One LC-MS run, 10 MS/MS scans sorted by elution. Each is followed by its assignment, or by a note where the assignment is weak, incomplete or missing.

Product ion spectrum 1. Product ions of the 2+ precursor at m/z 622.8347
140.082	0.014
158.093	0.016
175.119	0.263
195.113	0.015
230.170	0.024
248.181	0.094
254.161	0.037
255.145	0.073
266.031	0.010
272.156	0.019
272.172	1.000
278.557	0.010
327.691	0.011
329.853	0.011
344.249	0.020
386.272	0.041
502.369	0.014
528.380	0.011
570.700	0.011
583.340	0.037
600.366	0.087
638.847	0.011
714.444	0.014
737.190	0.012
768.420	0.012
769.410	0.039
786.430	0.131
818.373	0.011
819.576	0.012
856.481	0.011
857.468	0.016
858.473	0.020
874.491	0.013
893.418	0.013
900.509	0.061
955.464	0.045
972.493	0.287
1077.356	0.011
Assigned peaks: 175.119 y1; 272.172 y2; 386.272 b1; 600.366 b3; 786.430 b5; 857.468 b6; 972.493 b7; 158.093 y1-NH3; 254.161 y2-H2O; 255.145 y2-NH3; 583.340 b3-NH3; 327.691 b4-NH3^2; 768.420 b5-H2O; 769.410 b5-NH3; 955.464 b7-NH3; 230.170 tag ion; 858.473 b6 M+1
Interpretation: [TMT6plex]-RVDADADPR picked at isotope +1, 0.99
Share of listed intensity explained: 84%
Observed mass: 1243.655 Da (M+1 peak)

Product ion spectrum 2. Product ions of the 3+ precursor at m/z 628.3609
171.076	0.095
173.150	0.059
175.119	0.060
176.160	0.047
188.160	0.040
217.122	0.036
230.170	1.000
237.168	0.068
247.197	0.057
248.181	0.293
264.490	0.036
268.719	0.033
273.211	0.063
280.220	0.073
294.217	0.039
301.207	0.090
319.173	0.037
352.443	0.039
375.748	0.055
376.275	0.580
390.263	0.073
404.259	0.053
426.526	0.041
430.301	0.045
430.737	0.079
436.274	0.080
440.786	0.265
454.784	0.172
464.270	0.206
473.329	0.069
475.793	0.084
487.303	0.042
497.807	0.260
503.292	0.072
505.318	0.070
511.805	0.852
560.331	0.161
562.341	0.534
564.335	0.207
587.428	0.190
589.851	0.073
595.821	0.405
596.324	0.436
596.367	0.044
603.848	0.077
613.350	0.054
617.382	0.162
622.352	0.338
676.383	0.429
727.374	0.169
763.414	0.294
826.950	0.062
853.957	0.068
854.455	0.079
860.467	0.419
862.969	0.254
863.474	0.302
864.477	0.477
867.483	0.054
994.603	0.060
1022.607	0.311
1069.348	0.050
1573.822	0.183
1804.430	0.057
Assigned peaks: 376.275 y1; 505.318 y2; 562.341 y3; 676.383 y4; 763.414 y5; 860.467 y6; 430.737 y6^2; 587.428 b1; 294.217 b1^2; 375.748 b2^2; 404.259 b3^2; 454.784 b4^2; 1022.607 b5; 511.805 b5^2; 560.331 b6^2; 603.848 b7^2; 487.303 y2-H2O; 503.292 b5-NH3^2; 994.603 a5; 622.352 precursor-NH3^3; 230.170 tag ion
Interpretation: [TMT6plex]-K[TMT6plex]YGTNPSNGEK[TMT6plex] picked at isotope +1, 0.99
Share of listed intensity explained: 52%
Observed mass: 1882.061 Da (M+1 peak)

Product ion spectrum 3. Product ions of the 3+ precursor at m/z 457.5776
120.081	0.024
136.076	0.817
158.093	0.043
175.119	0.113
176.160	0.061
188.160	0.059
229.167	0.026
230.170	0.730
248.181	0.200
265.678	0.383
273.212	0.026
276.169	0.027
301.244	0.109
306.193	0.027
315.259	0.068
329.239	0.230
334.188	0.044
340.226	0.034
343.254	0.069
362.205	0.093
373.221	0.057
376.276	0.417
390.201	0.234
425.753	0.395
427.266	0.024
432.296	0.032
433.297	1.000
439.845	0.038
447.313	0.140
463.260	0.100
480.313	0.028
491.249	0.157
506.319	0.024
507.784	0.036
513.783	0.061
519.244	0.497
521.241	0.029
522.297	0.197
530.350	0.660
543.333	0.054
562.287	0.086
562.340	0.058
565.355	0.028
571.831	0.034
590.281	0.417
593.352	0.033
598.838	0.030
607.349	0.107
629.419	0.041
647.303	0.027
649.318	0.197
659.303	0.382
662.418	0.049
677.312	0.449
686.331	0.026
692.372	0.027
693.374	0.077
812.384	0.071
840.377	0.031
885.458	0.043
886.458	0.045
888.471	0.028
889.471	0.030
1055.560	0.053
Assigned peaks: 376.276 y1; 433.297 y2; 530.350 y3; 265.678 y3^2; 390.201 b1; 519.244 b2; 590.281 b3; 677.312 b4; 840.377 b5; 659.303 b4-H2O; 362.205 a1; 491.249 a2; 562.287 a3; 649.318 a4; 812.384 a5; 136.076 imm Y; 230.170 tag ion
Interpretation: [TMT6plex]-C[Carbamidomethyl]EASYPGK[TMT6plex] picked at isotope +1, 0.99
Share of listed intensity explained: 68%
Observed mass: 1369.711 Da (M+1 peak)

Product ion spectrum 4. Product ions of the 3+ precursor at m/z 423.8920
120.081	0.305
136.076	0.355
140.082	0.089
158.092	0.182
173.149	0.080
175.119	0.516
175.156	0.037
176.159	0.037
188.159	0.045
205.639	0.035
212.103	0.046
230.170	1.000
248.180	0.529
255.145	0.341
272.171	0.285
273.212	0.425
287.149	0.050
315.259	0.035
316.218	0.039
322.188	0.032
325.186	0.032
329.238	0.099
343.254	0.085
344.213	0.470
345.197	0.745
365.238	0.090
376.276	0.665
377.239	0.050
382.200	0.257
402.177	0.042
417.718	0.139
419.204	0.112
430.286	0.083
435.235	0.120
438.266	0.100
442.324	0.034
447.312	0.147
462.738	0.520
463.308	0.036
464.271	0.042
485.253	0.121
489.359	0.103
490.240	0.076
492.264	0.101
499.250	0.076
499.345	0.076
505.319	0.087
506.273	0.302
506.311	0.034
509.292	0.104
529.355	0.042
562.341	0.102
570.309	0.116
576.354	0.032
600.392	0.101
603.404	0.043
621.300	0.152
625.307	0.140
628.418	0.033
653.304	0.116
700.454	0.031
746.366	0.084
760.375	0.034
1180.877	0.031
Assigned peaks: 175.119 y1; 272.171 y2; 435.235 y3; 506.273 y4; 621.300 y5; 462.738 y7^2; 345.197 b1; 492.264 b2; 382.200 b4^2; 417.718 b5^2; 499.250 b6^2; 158.092 y1-NH3; 255.145 y2-NH3; 760.375 y6-NH3; 746.366 b4-NH3; 490.240 b6-H2O^2; 464.271 a2; 419.204 FRD internal; 120.081 imm F; 136.076 imm Y; 230.170 tag ion
Interpretation: [TMT6plex]-DFRDAYPR picked at isotope +1, 0.99
Share of listed intensity explained: 55%
Observed mass: 1268.654 Da (M+1 peak)

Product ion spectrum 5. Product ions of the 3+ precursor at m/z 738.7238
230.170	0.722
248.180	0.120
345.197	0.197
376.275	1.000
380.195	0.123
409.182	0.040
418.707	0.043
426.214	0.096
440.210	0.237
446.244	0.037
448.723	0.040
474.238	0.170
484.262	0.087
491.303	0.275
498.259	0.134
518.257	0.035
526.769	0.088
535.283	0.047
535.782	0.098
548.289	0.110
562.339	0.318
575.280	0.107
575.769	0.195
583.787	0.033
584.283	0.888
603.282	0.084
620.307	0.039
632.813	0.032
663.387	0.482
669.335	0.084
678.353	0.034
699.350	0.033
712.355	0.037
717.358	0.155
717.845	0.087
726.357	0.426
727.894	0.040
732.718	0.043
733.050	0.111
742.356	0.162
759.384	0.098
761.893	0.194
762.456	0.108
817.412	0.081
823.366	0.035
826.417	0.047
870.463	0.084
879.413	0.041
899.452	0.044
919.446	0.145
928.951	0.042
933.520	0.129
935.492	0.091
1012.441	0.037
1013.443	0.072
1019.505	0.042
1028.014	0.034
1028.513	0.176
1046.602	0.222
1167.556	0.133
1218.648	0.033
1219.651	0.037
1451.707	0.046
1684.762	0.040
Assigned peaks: 376.275 y1; 491.303 y2; 562.339 y3; 663.387 y4; 762.456 y5; 933.520 y7; 1046.602 y8; 1218.648 y10; 727.894 y12^2; 870.463 y14^2; 345.197 b1; 474.238 b2; 603.282 b3; 759.384 b4; 380.195 b4^2; 448.723 b5^2; 498.259 b6^2; 526.769 b7^2; 1167.556 b8; 584.283 b8^2; 669.335 b10^2; 1451.707 b11; 726.357 b11^2; 826.417 b13^2; 919.446 b15^2; 742.356 b4-NH3; 879.413 b5-NH3; 440.210 b5-NH3^2; 518.257 b7-NH3^2; 575.769 b8-NH3^2; 717.358 b11-H2O^2; 717.845 b11-NH3^2; 817.412 b13-H2O^2; 446.244 a2; 732.718 precursor-NH3^3; 409.182 HVGD internal; 230.170 tag ion; 733.050 precursor-NH3^3 M+1; 1219.651 y10 M+1
Interpretation: [TMT6plex]-DEERHVGDLGNVTADK[TMT6plex] picked at isotope +1, 0.99
Share of listed intensity explained: 81%
Observed mass: 2213.150 Da (M+1 peak)

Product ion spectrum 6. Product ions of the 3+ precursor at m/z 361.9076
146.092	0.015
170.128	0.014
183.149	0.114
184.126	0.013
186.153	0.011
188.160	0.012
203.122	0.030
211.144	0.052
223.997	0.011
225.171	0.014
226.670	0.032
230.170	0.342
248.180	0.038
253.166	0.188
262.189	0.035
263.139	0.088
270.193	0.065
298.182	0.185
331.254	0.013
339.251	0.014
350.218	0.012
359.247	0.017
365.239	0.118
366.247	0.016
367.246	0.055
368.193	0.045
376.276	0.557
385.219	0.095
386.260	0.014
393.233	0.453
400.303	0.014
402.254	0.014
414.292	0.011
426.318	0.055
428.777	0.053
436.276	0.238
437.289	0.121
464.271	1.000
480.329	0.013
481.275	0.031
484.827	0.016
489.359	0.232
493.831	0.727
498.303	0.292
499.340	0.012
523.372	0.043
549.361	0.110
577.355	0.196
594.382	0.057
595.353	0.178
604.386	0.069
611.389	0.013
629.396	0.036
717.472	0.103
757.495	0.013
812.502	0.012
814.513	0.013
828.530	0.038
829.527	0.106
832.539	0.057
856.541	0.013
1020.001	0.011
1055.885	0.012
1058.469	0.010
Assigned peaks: 376.276 y1; 489.359 y2; 604.386 y3; 717.472 y4; 437.289 y5^2; 493.831 y6^2; 211.144 b2; 367.246 b3; 184.126 b3^2; 480.329 b4; 595.353 b5; 298.182 b5^2; 359.247 y1-NH3; 856.541 y5-NH3; 428.777 y5-NH3^2; 484.827 y6-H2O^2; 350.218 b3-NH3; 183.149 a2; 339.251 a3; 270.193 LR internal; 385.219 RLD internal; 498.303 LRLD internal; 230.170 tag ion
Interpretation: PLRLDIK[TMT6plex], 0.99
Share of listed intensity explained: 51%
Observed mass: 1082.701 Da

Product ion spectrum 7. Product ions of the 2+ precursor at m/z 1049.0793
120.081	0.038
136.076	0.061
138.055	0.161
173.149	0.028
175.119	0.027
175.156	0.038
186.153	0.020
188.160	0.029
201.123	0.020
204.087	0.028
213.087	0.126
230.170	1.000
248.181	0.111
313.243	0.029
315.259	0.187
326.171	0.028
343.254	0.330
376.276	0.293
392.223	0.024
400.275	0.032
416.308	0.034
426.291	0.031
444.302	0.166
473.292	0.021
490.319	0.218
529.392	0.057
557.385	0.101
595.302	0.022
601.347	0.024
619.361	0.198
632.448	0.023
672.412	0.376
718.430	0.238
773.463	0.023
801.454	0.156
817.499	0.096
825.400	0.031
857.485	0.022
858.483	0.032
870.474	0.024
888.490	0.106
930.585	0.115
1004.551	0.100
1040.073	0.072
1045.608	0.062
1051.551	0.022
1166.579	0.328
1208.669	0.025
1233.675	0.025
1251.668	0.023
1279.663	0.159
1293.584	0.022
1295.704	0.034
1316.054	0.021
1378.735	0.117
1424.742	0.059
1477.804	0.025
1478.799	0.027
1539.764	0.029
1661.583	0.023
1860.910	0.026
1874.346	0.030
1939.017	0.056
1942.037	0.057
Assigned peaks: 376.276 y1; 490.319 y2; 619.361 y3; 718.430 y4; 817.499 y5; 930.585 y6; 1045.608 y7; 1208.669 y8; 1295.704 y9; 1424.742 y10; 1539.764 y11; 343.254 b1; 444.302 b2; 557.385 b3; 672.412 b4; 801.454 b5; 888.490 b6; 1051.551 b7; 1166.579 b8; 1279.663 b9; 1378.735 b10; 1477.804 b11; 473.292 y2-NH3; 601.347 y3-H2O; 426.291 b2-H2O; 870.474 b6-H2O; 315.259 a1; 416.308 a2; 529.392 a3; 773.463 a5; 1251.668 a9; 1040.073 precursor-NH3^2; 136.076 imm Y; 230.170 tag ion; 1478.799 b11 M+1
Interpretation: [TMT6plex]-LTLDESYDLVVENK[TMT6plex] picked at isotope +1, 0.99
Share of listed intensity explained: 80%
Observed mass: 2096.144 Da (M+1 peak)

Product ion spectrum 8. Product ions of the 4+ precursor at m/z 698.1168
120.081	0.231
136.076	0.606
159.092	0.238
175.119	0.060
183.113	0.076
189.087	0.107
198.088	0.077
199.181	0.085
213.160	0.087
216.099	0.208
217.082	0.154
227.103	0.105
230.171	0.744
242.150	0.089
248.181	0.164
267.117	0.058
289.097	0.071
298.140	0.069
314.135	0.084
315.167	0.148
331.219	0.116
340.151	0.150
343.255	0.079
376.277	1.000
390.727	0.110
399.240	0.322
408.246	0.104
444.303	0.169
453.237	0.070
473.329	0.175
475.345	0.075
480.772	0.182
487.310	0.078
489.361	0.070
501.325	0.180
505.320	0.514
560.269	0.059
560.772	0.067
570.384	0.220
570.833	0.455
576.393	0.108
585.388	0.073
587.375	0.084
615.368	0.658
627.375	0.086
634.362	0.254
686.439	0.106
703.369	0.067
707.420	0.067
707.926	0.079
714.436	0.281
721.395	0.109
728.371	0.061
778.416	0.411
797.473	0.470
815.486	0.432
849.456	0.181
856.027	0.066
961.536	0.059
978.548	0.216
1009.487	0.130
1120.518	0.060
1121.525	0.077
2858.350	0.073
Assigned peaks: 376.277 y1; 505.320 y2; 634.362 y3; 721.395 y4; 778.416 y5; 849.456 y6; 1009.487 y7; 331.219 b1; 444.303 b2; 501.325 b3; 615.368 b4; 714.436 b5; 815.486 b6; 978.548 b7; 487.310 y2-H2O; 1120.518 y8-NH3; 560.269 y8-H2O^2; 797.473 b6-H2O; 473.329 a3; 587.375 a4; 686.439 a5; 189.087 SE-CO internal; 198.088 SQ-H2O internal; 213.160 VL internal; 216.099 SQ internal; 217.082 SE internal; 242.150 IQ internal; 289.097 QC[Carbamidomethyl] internal; 315.167 NVT internal; 136.076 imm Y; 230.171 tag ion; 560.772 y8-H2O^2 M+1; 1121.525 y8-NH3 M+1
Interpretation: [TMT6plex]-TLGNVTYMSQVLIQC[Carbamidomethyl]AGSEEK[TMT6plex] picked at isotope +3, 0.75; alternatively [TMT6plex]-TLGNVTYMSQ[Deamidated]VLIQC[Carbamidomethyl]AGSEEK[TMT6plex] picked at isotope +2, 0.15; alternatively [TMT6plex]-TLGNVTYMSQVLIQ[Deamidated]C[Carbamidomethyl]AGSEEK[TMT6plex] picked at isotope +2, 0.10
The 1 Da shift has two readings: isotope or deamidation.
Observed mass: 2788.438 Da (M+3 peak)

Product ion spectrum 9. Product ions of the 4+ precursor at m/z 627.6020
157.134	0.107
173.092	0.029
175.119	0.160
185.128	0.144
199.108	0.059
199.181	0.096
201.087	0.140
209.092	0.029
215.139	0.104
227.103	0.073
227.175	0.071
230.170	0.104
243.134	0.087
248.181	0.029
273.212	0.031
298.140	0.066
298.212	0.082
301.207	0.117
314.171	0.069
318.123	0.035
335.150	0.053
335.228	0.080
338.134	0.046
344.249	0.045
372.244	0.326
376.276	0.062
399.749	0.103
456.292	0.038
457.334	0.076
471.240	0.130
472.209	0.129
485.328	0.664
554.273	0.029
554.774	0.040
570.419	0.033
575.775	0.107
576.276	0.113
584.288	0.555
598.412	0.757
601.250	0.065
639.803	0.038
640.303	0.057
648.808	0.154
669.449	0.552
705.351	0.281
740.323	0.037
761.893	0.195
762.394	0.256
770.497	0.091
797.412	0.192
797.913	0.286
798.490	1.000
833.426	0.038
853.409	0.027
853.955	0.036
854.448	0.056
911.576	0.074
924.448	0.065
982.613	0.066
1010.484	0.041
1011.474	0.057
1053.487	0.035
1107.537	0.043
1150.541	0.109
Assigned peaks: 175.119 y1; 335.150 y2; 472.209 y3; 601.250 y4; 201.087 y4^3; 471.240 y7^2; 584.288 y9^2; 648.808 y10^2; 705.351 y11^2; 761.893 y12^2; 797.412 y13^2; 853.955 y14^2; 301.207 b1; 372.244 b2; 485.328 b3; 598.412 b4; 669.449 b5; 798.490 b6; 911.576 b7; 982.613 b8; 318.123 y2-NH3; 740.323 y5-NH3; 853.409 y6-NH3; 924.448 y7-NH3; 1053.487 y8-NH3; 1150.541 y9-NH3; 575.775 y9-NH3^2; 639.803 y10-H2O^2; 273.212 a1; 344.249 a2; 457.334 a3; 570.419 a4; 770.497 a6; 157.134 AL-CO internal; 185.128 AL internal; 199.108 EP-CO internal; 199.181 LL-CO internal; 209.092 EP-H2O internal; 215.139 EL-CO internal; 227.103 EP internal; 227.175 LL internal; 243.134 EL internal; 298.140 PEA internal; 298.212 ALL internal; 314.171 LAE internal; 230.170 tag ion; 576.276 y9-NH3^2 M+1; 640.303 y10-H2O^2 M+1; 762.394 y12^2 M+1; 797.913 y13^2 M+1
Interpretation: [TMT6plex]-AALLAELALLEPEALREHC[Carbamidomethyl]R picked at isotope +3, 0.99
Share of listed intensity explained: 92%
Observed mass: 2506.379 Da (M+3 peak)

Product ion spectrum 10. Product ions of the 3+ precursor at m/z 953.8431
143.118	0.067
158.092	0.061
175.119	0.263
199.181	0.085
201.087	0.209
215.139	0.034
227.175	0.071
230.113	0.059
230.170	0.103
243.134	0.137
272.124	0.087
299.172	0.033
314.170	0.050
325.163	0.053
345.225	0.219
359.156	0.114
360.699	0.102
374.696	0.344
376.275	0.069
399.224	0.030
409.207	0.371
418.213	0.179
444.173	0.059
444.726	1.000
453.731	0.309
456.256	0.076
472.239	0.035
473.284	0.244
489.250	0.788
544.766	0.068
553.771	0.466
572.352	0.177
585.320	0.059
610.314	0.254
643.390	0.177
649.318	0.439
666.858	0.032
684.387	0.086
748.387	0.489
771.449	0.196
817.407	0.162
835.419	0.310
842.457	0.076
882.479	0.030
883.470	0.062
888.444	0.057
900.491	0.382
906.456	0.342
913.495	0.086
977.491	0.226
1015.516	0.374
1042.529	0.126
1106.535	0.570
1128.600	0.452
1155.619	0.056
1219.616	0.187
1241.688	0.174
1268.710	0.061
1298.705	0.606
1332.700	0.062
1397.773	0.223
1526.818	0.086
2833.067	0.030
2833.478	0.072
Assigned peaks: 175.119 y1; 345.225 y3; 473.284 y4; 572.352 y5; 643.390 y6; 771.449 y7; 900.491 y8; 1015.516 y9; 1128.600 y10; 1241.688 y11; 1298.705 y12; 1397.773 y13; 1526.818 y14; 649.318 b5; 748.387 b6; 835.419 b7; 906.456 b8; 977.491 b9; 1106.535 b10; 1219.616 b11; 1332.700 b12; 158.092 y1-NH3; 456.256 y4-NH3; 882.479 y8-H2O; 883.470 y8-NH3; 585.320 b5-CH4SO; 684.387 b6-CH4SO; 817.407 b7-H2O; 842.457 b8-CH4SO; 888.444 b8-H2O; 913.495 b9-CH4SO; 1155.619 b11-CH4SO; 1268.710 b12-CH4SO; 199.181 LL-CO internal; 201.087 AE internal; 215.139 EL-CO internal; 227.175 LL internal; 230.113 SAA internal; 243.134 EL internal; 272.124 AAE internal; 299.172 QAV internal; 314.170 AEL internal; 359.156 SAAE internal; 399.224 LEVG internal; 444.173 DEQA internal; 230.170 tag ion
Interpretation: [TMT6plex]-SM[Oxidation]GGAVSAAELLEVGILDEQAVQGLR picked at isotope +1, 0.99
Share of listed intensity explained: 65%
Observed mass: 2858.507 Da (M+1 peak)

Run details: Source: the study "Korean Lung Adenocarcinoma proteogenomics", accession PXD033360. The sample was obtained from Homo sapiens. Recorded for this sample: material: lung tissue; clinical group: never-smoker lung adenocarcinoma without EGFR or ALK alteration; extract: tryptic peptides, high-pH reversed-phase fraction, global proteome; fraction: 11. The digest was prepared with trypsin. Fragmentation by HCD; spectra measured on Q Exactive.